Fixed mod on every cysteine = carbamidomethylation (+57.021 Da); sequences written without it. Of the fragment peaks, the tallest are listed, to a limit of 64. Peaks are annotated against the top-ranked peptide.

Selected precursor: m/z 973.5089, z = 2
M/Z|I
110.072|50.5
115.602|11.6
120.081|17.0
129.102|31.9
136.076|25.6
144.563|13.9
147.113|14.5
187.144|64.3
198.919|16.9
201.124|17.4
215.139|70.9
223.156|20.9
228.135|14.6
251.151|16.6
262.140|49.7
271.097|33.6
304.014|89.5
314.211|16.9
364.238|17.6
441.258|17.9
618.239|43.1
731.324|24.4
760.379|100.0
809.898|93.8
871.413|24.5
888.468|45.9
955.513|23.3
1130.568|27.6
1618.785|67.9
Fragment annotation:
* 120.081 = immonium F
* 187.144 = a2+
* 215.139 = b2+
* 618.239 = PDFEE internal
* 731.324 = PDFEEI internal
* 760.379 = y6+
* 809.898 = y13++
* 888.468 = y7+
* 1618.785 = y13+
Peptide call: TLIPDFEEIKPTICNR
Probability: 90%
Formula: C86H140N22O27S | Explained intensity: 50% | Bonds covered: 4 of 15 | Protein: 2-oxoglutarate-acceptor oxidoreductase subunit (oorA, A0AAI8MNW6)

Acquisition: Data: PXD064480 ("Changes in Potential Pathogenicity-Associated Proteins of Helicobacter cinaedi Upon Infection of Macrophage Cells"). Organism: Helicobacter cinaedi CCUG 18818 = ATCC BAA-847. Conditions of this sample: strain: ATCC BAA-847. Protease used: trypsin. Instrument of acquisition: Q Exactive HF.